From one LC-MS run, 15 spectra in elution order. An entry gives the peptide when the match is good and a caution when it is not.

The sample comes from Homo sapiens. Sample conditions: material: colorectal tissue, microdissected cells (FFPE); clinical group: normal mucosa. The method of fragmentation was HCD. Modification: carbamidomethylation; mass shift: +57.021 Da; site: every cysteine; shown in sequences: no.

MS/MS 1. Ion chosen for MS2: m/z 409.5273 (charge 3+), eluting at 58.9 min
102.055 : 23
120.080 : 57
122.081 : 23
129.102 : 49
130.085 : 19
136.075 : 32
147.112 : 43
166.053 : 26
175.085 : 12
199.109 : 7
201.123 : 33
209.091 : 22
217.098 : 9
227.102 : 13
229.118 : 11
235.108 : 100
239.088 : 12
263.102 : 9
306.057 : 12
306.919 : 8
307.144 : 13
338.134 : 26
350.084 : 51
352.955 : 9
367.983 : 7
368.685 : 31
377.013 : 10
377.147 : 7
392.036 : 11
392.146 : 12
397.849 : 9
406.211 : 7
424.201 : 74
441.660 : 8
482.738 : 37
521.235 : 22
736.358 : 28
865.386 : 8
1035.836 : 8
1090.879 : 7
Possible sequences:
* DFVESKDVCK | 0.99
Measured neutral mass: 1225.560 Da | Order not shown by the fragments: D1-F2, V3-E4, S5-K6
Peak assignments: {"102.055": "E immonium", "120.080": "F immonium", "129.102": "y1-H2O", "130.085": "y1-NH3", "147.112": "y1", "201.123": "internal-VE-CO", "229.118": "internal-VE", "235.108": "a2", "263.102": "b2", "307.144": "y2", "368.685": "y6^2", "406.211": "y3", "424.201": "y7-H2O^2", "482.738": "y8^2", "521.235": "y4", "736.358": "y6"}

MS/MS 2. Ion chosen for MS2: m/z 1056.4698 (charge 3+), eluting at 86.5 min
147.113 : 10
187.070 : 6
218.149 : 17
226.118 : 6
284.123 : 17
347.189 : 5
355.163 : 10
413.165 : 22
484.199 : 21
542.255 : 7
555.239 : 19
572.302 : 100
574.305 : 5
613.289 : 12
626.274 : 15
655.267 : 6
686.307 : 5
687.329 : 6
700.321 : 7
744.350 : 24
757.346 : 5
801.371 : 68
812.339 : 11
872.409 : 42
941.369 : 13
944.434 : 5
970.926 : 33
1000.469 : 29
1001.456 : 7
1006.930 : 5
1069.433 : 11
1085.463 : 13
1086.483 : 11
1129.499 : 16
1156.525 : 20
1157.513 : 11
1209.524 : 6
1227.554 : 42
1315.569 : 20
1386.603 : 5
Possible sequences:
* AAAEAGAASGEQAAAPGEEAAAGEEGAAGGDPQEAK | 0.99
Measured neutral mass: 3166.388 Da | Order not shown by the fragments: A1-A7, E11-A14, P16-A21, G23-E24, G26-A27, P32-Q33
Peak assignments: {"147.113": "y1", "187.070": "internal-GE", "218.149": "y2", "226.118": "internal-PQ", "284.123": "internal-PGE", "347.189": "y3", "355.163": "internal-PQE", "413.165": "internal-PGEE", "484.199": "internal-PGEEA", "542.255": "b7", "555.239": "internal-PGEEAA", "572.302": "y5", "613.289": "b8", "687.329": "y6", "700.321": "b9", "744.350": "y7", "757.346": "b10", "801.371": "y8", "872.409": "y9", "970.926": "y21^2", "1000.469": "y11", "1129.499": "y12", "1156.525": "b14", "1227.554": "b15", "1315.569": "y14", "1386.603": "y15"}

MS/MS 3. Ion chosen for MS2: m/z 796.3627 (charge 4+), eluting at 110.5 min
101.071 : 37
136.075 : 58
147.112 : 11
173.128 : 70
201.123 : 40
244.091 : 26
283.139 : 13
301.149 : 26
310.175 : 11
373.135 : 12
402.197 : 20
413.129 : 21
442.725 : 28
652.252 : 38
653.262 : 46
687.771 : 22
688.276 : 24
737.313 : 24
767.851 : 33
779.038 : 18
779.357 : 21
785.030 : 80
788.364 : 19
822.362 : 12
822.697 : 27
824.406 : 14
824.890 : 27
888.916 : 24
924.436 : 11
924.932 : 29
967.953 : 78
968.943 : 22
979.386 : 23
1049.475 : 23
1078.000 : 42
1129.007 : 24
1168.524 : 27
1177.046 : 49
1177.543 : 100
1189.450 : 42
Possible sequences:
* SLQDEGAEPTGYSAELSSEGIRDDRNEEK | 0.90
Measured neutral mass: 3181.422 Da | Order not shown by the fragments: S1-L2, Q3-E8, P9-T10, S17-E28
Peak assignments: {"101.071": "Q immonium", "136.075": "Y immonium", "147.112": "y1", "173.128": "a2", "201.123": "b2", "244.091": "internal-QD", "373.135": "internal-QDE", "767.851": "y13^2", "785.030": "y21^3", "824.406": "y14^2", "888.916": "y15^2", "924.436": "y16^2", "967.953": "y17^2", "1049.475": "y18^2", "1078.000": "y19^2", "1168.524": "y21-NH3^2", "1177.046": "y21^2", "1177.543": "y21^2 isotope"}

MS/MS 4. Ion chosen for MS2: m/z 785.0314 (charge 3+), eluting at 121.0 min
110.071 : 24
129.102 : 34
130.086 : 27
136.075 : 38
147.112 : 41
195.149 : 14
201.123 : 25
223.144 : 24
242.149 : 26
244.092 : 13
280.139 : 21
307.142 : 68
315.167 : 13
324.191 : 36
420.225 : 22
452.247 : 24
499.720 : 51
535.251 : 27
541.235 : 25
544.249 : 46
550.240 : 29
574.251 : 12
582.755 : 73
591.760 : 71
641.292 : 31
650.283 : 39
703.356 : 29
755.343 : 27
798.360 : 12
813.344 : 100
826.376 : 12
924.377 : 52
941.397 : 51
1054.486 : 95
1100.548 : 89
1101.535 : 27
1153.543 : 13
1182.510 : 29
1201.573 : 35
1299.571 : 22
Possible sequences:
* AAHYTPNAGDTTVLQYDDICK | 0.99
Measured neutral mass: 2352.072 Da | Order not shown by the fragments: A1-H3, Y4-T5, P6-N7, G9-D10
Peak assignments: {"110.071": "H immonium", "129.102": "y1-H2O", "130.086": "y1-NH3", "136.075": "Y immonium", "147.112": "y1", "201.123": "internal-TV", "242.149": "internal-LQ", "244.092": "internal-AGD", "280.139": "b3", "307.142": "y2", "420.225": "y3", "499.720": "b10^2", "535.251": "y4", "541.235": "b11-H2O^2", "544.249": "b5", "550.240": "b11^2", "591.760": "b12-H2O^2", "650.283": "y5", "755.343": "b7", "813.344": "y6", "826.376": "b8", "924.377": "y7-NH3", "941.397": "y7", "1054.486": "y8", "1153.543": "y9", "1182.510": "b12-H2O"}

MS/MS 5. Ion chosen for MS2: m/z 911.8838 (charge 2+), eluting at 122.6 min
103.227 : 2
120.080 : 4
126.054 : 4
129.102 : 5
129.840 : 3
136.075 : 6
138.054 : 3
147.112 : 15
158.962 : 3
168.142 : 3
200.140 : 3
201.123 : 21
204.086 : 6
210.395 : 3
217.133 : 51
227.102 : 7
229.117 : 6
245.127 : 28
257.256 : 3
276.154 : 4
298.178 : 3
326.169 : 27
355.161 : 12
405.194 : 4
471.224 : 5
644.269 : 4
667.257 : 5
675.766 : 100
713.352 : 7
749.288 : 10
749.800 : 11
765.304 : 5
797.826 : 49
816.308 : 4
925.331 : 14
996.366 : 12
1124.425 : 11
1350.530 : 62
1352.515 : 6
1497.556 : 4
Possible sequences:
* DLPFPEQACCAEEEK | 0.99
Measured neutral mass: 1821.753 Da | Order not shown by the fragments: D1-L2, P5-E6, C10-E12
Peak assignments: {"120.080": "F immonium", "129.102": "y1-H2O", "147.112": "y1", "201.123": "a2", "217.133": "internal-PF-CO", "227.102": "internal-PE", "229.117": "b2", "245.127": "internal-PF", "276.154": "y2", "298.178": "a3", "326.169": "b3", "355.161": "internal-PEQ", "405.194": "y3", "471.224": "internal-PFPE", "667.257": "y11-NH3^2", "675.766": "y11^2", "749.288": "y12^2", "765.304": "y6", "797.826": "y13^2", "925.331": "y7", "996.366": "y8", "1124.425": "y9", "1350.530": "y11"}

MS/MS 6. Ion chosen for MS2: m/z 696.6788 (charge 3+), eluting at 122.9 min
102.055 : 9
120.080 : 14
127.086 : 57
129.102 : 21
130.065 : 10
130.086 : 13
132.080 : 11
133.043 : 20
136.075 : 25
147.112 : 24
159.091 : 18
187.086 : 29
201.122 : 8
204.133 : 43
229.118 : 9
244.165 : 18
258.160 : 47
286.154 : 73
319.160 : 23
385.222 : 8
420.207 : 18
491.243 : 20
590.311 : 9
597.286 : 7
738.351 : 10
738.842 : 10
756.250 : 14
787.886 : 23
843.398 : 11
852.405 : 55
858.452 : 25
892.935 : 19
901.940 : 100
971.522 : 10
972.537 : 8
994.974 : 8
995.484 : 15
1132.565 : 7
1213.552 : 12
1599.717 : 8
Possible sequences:
* VWVEVVRDGEAEEVATN(deam)GK | 0.99
Measured neutral mass: 2087.015 Da | Order not shown by the fragments: V6-E13
Peak assignments: {"102.055": "E immonium", "129.102": "y1-H2O", "130.086": "y1-NH3", "147.112": "y1", "159.091": "W immonium", "201.122": "internal-VE-CO", "204.133": "y2", "229.118": "internal-VE", "258.160": "a2", "286.154": "b2", "319.160": "y3", "385.222": "b3", "420.207": "y4", "491.243": "y5", "590.311": "y6", "738.351": "y14^2", "787.886": "y15^2", "843.398": "y16-H2O^2", "852.405": "y16^2", "892.935": "y17-H2O^2", "901.940": "y17^2", "994.974": "y18^2", "995.484": "y18^2 isotope"}

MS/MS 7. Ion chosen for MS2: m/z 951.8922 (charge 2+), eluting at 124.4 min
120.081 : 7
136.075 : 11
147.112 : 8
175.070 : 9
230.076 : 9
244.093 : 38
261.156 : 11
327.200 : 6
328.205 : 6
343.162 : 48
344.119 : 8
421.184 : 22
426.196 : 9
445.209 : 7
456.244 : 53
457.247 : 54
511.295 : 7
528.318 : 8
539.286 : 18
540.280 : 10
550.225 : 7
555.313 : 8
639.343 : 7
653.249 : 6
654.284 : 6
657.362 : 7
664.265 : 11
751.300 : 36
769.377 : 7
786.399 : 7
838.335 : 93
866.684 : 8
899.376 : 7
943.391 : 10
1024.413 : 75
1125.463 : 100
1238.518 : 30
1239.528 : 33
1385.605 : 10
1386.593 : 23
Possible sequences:
* SSN(deam)NNFLTWSSNECNK | 0.30
* SSNN(deam)NFLTWSSNECNK | 0.30
* SSNNN(deam)FLTWSSNECNK | 0.25
Measured neutral mass: 1901.770 Da
Peak assignments for the first candidate: {"120.081": "F immonium", "147.112": "y1", "175.070": "b2", "230.076": "internal-N(deam)N", "244.093": "internal-NE", "261.156": "y2", "344.119": "internal-N(deam)NN", "421.184": "y3", "550.225": "y4", "664.265": "y5", "751.300": "y6", "838.335": "y7", "899.376": "y15-H2O^2", "943.391": "precursor-NH3^2", "1024.413": "y8", "1125.463": "y9", "1239.528": "b11", "1385.605": "y11"}

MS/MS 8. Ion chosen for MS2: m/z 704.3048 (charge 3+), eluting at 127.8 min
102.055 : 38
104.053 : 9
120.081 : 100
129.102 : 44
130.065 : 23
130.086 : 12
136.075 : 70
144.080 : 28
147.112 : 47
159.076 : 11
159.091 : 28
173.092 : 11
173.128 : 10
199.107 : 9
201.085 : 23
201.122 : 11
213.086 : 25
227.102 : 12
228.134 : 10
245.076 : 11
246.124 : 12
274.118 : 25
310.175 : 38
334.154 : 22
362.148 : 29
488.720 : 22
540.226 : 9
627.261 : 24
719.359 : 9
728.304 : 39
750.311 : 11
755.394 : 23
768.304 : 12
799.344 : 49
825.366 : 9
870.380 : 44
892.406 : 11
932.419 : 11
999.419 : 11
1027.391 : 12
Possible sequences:
* WANYNTFGSAEAATSDDYK | 0.99
Measured neutral mass: 2109.893 Da | Order not shown by the fragments: W1-T6, F7-A10
Peak assignments: {"102.055": "E immonium", "120.081": "F immonium", "129.102": "y1-H2O", "130.086": "y1-NH3", "136.075": "Y immonium", "147.112": "y1", "159.076": "internal-SA", "159.091": "W immonium", "173.092": "internal-AT", "201.085": "internal-AE", "310.175": "y2", "540.226": "y4", "627.261": "y5", "728.304": "y6", "750.311": "b6", "799.344": "y7", "870.380": "y8", "999.419": "y9"}

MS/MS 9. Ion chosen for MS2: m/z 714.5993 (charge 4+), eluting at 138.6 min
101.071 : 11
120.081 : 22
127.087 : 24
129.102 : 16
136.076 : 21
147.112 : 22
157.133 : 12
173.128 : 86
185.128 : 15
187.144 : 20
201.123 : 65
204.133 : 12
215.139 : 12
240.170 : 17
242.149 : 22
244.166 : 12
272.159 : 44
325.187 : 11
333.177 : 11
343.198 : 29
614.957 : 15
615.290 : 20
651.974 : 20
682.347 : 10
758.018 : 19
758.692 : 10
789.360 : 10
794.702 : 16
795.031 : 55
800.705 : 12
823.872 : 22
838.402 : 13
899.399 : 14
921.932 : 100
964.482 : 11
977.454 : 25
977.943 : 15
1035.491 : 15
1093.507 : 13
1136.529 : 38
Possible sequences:
* SLAALQSDVQPVGHDYVEEVRNDEGK | 0.90
Measured neutral mass: 2854.368 Da | Order not shown by the fragments: S1-L2, S7-D8, V9-Q10, P11-V12, G13-D23
Peak assignments: {"101.071": "Q immonium", "129.102": "y1-H2O", "136.076": "Y immonium", "147.112": "y1", "157.133": "internal-LA-CO", "173.128": "a2", "185.128": "internal-LA", "201.123": "b2", "204.133": "y2", "242.149": "internal-LQ", "244.166": "a3", "272.159": "b3", "325.187": "b4-H2O", "333.177": "y3", "343.198": "b4", "614.957": "y16^3", "615.290": "y16^3 isotope", "758.018": "y20^3", "800.705": "y21^3", "823.872": "y14^2", "838.402": "y22^3", "921.932": "y16^2", "977.454": "y17-NH3^2", "1035.491": "y18^2", "1136.529": "y20^2"}

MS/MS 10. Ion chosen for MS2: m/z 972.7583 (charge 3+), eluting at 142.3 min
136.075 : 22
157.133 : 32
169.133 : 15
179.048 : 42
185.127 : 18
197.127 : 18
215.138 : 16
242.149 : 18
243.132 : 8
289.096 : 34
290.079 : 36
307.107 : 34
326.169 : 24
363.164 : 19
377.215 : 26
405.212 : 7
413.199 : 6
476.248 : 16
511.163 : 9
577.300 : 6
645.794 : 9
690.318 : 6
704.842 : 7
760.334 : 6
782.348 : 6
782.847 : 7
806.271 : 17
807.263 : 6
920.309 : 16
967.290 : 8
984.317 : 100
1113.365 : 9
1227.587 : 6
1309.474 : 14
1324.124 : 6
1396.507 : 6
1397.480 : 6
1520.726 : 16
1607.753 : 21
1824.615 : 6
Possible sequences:
* AIGYATAADCGRTVLSPVEPSCEGM(ox)QC | 0.90
Measured neutral mass: 2915.253 Da | Order not shown by the fragments: A1-I2, A7-L15, P17-V18, P20-E23, G24-M25
Peak assignments: {"136.075": "Y immonium", "157.133": "a2", "169.133": "internal-PV-CO", "179.048": "y1", "185.127": "b2", "197.127": "internal-PV", "242.149": "b3", "289.096": "y2-H2O", "290.079": "y2-NH3", "307.107": "y2", "326.169": "internal-PVE", "377.215": "a4", "405.212": "b4", "413.199": "internal-SPVE", "476.248": "b5", "511.163": "y4", "577.300": "b6", "645.794": "b13-H2O^2", "967.290": "y8-NH3", "984.317": "y8", "1113.365": "y9", "1309.474": "y11", "1396.507": "y12", "1520.726": "b15", "1607.753": "b16"}

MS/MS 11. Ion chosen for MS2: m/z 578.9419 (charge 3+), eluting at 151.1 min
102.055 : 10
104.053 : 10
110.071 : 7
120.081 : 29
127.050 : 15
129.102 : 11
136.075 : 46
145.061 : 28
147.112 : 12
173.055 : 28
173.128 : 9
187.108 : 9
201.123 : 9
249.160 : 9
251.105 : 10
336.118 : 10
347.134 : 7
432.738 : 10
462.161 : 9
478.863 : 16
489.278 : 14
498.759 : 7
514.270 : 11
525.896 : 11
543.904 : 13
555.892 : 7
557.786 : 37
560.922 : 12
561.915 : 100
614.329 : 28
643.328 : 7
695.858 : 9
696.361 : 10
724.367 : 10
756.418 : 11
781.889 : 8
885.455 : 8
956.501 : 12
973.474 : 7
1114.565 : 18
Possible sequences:
* DGN(deam)GYISAAELRHVMT | 0.99
Measured neutral mass: 1733.804 Da | Order not shown by the fragments: D1-G2, R12-V14, M15-T16
Peak assignments: {"102.055": "y1-H2O", "104.053": "M immonium", "110.071": "H immonium", "136.075": "Y immonium", "145.061": "a2", "173.055": "b2", "173.128": "internal-IS-CO", "201.123": "internal-IS", "251.105": "y2", "336.118": "internal-N(deam)GY", "514.270": "y9^2", "557.786": "y10^2", "614.329": "y11^2", "643.328": "y5", "695.858": "y12^2", "696.361": "y12^2 isotope", "724.367": "y13^2", "756.418": "y6", "781.889": "y14^2", "885.455": "y7", "956.501": "y8", "1114.565": "y10"}

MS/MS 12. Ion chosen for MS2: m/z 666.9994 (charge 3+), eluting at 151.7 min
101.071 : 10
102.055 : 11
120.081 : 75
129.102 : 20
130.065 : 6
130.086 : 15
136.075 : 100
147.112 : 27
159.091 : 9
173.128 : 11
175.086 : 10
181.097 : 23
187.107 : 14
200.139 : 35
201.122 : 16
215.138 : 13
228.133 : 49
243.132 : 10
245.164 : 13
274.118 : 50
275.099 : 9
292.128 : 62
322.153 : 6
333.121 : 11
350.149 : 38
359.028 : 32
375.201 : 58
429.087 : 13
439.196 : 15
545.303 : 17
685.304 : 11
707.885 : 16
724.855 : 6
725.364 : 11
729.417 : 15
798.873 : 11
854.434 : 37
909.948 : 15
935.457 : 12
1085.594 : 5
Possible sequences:
* YQLEQDHDLQAILQER | 0.90
Measured neutral mass: 1997.976 Da | Order not shown by the fragments: Y1-Q2, L3-H7, D8-Q10, A11-I12, L13-R16
Peak assignments: {"101.071": "Q immonium", "102.055": "E immonium", "136.075": "Y immonium", "274.118": "b2-H2O", "275.099": "b2-NH3", "292.128": "b2", "545.303": "y4", "724.855": "y12-NH3^2", "729.417": "y6", "854.434": "y14^2", "909.948": "y15-NH3^2", "1085.594": "y9"}

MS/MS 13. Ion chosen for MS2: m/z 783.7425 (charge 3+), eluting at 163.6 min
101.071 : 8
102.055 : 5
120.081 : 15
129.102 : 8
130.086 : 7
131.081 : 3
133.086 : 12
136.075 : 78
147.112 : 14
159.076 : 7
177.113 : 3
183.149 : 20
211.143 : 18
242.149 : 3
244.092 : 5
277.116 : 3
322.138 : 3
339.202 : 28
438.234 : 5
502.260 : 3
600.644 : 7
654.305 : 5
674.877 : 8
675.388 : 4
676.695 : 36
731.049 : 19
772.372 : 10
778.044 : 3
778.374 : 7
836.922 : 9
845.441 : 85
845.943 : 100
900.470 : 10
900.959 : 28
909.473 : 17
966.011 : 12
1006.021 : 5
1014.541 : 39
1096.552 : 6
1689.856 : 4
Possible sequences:
* SAYPLQPEDVNLRVISEYQK | 0.90
Measured neutral mass: 2348.206 Da | Order not shown by the fragments: S1-A2, P7-D9, V10-I15, S16-E17, Y18-Q19
Peak assignments: {"101.071": "Q immonium", "102.055": "E immonium", "129.102": "y1-H2O", "130.086": "y1-NH3", "131.081": "a2", "136.075": "Y immonium", "147.112": "y1", "159.076": "b2", "183.149": "internal-PL-CO", "211.143": "internal-PL", "242.149": "internal-LQ", "322.138": "b3", "339.202": "internal-PLQ", "438.234": "y3", "502.260": "internal-YPLQ", "654.305": "y5", "674.877": "y11^2", "676.695": "y17^3", "731.049": "y18^3", "836.922": "y14-NH3^2", "845.441": "y14^2", "845.943": "y14^2 isotope", "900.470": "y15-H2O^2", "900.959": "y15-NH3^2", "909.473": "y15^2", "966.011": "y16^2", "1006.021": "y17-NH3^2", "1014.541": "y17^2", "1689.856": "y14"}

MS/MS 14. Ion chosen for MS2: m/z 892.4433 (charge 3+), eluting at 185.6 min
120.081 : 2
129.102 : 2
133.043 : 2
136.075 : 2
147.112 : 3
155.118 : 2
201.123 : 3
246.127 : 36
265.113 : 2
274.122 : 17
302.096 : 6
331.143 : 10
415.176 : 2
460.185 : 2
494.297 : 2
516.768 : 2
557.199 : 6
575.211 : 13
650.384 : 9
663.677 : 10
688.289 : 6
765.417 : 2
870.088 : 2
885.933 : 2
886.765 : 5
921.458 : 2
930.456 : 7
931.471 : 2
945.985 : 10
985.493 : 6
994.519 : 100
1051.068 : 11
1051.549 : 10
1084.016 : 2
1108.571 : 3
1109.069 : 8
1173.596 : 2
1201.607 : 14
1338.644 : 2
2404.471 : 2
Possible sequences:
* CLGEDLPPTTELEEGLRN(deam)GVYLAK | 0.90
Measured neutral mass: 2674.308 Da | Order not shown by the fragments: C1-L2, P8-R17, G19-V20, Y21-A23
Peak assignments: {"129.102": "y1-H2O", "133.043": "a1", "136.075": "Y immonium", "147.112": "y1", "201.123": "y2-NH3", "246.127": "a2", "274.122": "b2", "302.096": "internal-GED", "331.143": "b3", "460.185": "b4", "494.297": "y4", "557.199": "b5-H2O", "575.211": "b5", "650.384": "y6", "688.289": "b6", "765.417": "y7", "886.765": "precursor-NH3^3", "945.985": "y17^2", "994.519": "y18^2", "1051.068": "y19^2", "1108.571": "y20^2", "1201.607": "y22^2"}

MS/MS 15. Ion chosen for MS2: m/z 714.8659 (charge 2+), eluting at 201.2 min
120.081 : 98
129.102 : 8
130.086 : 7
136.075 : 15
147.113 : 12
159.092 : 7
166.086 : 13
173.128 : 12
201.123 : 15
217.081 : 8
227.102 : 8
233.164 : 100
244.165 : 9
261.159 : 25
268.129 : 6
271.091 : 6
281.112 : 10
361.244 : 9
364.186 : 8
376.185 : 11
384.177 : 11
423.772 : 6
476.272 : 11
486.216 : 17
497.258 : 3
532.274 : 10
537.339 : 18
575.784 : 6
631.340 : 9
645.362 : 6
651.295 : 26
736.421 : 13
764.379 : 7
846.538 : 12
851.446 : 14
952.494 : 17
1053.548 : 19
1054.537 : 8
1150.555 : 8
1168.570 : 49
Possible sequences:
* FLN(deam)TTDFLDTIK | 0.99
Measured neutral mass: 1427.717 Da | Order not shown by the fragments: F1-L2, F7-L8, T10-I11
Peak assignments: {"120.081": "F immonium", "129.102": "y1-H2O", "130.086": "y1-NH3", "147.113": "y1", "217.081": "internal-N(deam)T", "233.164": "a2", "261.159": "b2", "361.244": "y3", "376.185": "b3", "476.272": "y4", "575.784": "y10-H2O^2", "736.421": "y6", "851.446": "y7", "952.494": "y8", "1053.548": "y9", "1150.555": "y10-H2O", "1168.570": "y10"}